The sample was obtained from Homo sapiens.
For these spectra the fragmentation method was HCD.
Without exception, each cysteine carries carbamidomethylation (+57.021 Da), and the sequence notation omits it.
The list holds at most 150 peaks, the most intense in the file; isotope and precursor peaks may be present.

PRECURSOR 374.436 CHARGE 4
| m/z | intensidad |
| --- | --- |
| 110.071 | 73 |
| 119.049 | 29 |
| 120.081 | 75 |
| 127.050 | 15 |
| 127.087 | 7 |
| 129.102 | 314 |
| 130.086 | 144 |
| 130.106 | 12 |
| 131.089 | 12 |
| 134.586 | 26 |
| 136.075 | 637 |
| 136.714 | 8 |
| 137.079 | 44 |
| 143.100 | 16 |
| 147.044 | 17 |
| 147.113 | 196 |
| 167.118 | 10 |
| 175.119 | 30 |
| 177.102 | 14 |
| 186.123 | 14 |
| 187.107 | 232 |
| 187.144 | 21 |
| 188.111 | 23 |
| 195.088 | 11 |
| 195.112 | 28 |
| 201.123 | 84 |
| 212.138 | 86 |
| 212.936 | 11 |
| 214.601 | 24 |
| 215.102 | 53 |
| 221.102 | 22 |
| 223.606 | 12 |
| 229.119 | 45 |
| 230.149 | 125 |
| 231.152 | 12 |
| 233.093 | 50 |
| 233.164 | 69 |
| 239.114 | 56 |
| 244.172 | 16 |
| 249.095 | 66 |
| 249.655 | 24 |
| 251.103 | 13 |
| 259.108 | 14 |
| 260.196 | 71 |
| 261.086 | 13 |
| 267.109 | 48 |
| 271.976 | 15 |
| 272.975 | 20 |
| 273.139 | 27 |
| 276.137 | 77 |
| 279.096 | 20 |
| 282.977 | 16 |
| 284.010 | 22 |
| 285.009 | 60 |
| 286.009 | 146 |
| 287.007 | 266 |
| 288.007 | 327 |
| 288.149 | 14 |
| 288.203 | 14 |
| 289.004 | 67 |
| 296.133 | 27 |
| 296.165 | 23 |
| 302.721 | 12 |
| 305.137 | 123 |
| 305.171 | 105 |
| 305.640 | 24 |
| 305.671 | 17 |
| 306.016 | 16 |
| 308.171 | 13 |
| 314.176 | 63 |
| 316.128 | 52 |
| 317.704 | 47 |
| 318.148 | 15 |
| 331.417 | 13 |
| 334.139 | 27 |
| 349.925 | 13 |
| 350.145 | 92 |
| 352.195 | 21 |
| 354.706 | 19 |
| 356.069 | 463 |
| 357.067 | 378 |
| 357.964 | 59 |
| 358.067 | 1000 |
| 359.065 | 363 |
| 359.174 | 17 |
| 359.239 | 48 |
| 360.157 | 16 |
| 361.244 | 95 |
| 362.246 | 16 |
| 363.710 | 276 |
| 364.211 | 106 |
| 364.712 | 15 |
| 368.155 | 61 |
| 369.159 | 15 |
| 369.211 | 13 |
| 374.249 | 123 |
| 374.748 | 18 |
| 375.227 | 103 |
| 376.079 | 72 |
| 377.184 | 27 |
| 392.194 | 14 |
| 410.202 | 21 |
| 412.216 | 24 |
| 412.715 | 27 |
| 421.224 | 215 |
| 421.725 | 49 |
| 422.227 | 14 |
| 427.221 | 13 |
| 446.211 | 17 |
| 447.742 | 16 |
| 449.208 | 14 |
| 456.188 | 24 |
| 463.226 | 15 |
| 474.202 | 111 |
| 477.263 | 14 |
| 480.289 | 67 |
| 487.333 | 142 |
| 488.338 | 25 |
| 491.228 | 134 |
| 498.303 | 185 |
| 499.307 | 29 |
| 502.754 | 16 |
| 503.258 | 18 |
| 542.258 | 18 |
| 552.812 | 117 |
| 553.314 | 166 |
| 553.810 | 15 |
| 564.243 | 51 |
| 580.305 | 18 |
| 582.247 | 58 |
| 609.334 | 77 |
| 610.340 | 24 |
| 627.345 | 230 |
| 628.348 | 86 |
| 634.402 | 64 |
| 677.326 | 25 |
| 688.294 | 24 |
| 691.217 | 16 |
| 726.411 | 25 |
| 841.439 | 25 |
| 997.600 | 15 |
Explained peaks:
147.11	y1 +K
260.20	y2 +I
361.24	y3 +T
498.30	y4 +H
249.66	y4^2
627.35	y5 +E
314.18	y5^2
726.41	y6 +V
363.71	y6^2
841.44	y7 +D
421.22	y7^2
502.75	y8^2 +Y
276.14	b2 +KM[Oxidation]
377.18	b3 +T
491.23	b4 +N
129.10	y1-H2O
130.09	y1-NH3
480.29	y4-H2O
609.33	y5-H2O
305.17	y5-H2O^2
354.71	y6-H2O^2
412.22	y7-H2O^2
212.14	b2-CH4SO
259.11	b2-NH3
359.17	b3-H2O
360.16	b3-NH3
474.20	b4-NH3
350.15	internal EHT-H2O
352.20	internal HTI
368.16	internal EHT
110.07	immonium H
136.08	immonium Y
130.11	y1-H2O 13C
131.09	y1-NH3 13C
137.08	immonium Y 13C
305.67	y5-H2O^2 13C
362.25	y3 13C
364.21	y6^2 13C
364.71	y6^2 13C2
369.16	internal EHT 13C
421.73	y7^2 13C
422.23	y7^2 13C2
499.31	y4 13C
503.26	y8^2 13C
610.34	y5-H2O 13C
628.35	y5 13C
Peptide: KM[Oxidation]TNYDVEHTIK - confident, 99%
PTMs: oxidation on M2; Observed mass: 1493.715 Da